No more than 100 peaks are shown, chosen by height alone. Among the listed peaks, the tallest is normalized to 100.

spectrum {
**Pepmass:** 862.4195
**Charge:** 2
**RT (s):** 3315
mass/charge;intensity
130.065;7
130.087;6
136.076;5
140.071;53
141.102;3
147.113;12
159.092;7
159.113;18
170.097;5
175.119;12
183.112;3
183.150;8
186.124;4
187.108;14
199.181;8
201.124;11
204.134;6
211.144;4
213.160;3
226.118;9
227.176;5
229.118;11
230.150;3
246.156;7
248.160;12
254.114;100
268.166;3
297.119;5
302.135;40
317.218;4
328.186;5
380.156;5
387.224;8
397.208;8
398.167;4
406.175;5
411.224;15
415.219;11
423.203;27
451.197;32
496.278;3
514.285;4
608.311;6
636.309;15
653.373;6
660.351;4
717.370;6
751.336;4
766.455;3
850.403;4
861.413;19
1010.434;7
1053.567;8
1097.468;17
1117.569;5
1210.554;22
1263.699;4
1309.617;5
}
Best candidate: SVDLVLSC(+57.02)VDNFEAR, probability 99%
Modifications: carbamidomethylation on C8
Theoretical neutral mass: 1722.8247 Da
Precursor error: -0.1 ppm
Share of listed intensity explained: 31%
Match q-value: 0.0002
Neutral mass: 1722.824 Da
What each peak is: a(2) (159.113) | y(1) (175.119) | b(2) (187.108) | y(2) (246.156) | b(3) (302.135) | internal-VDL (328.186) | a(4) (387.224) | b(4)-H2O (397.208) | b(4) (415.219) | b(5)-H2O (496.278) | b(5) (514.285) | y(5) (636.309) | y(6) (751.336) | y(7) (850.403) | y(8) (1010.434) | y(9) (1097.468) | y(10) (1210.554) | y(11) (1309.617)

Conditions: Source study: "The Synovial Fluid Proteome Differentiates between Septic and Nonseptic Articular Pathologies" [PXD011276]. Material from Equus caballus was analysed. Sample details: material: synovial fluid; health: healthy; collection: post mortem, abattoir; extract: ProteoMiner low-abundance protein enrichment, on-bead tryptic digest. Peptides were generated by digestion with trypsin. These spectra were measured on Q Exactive.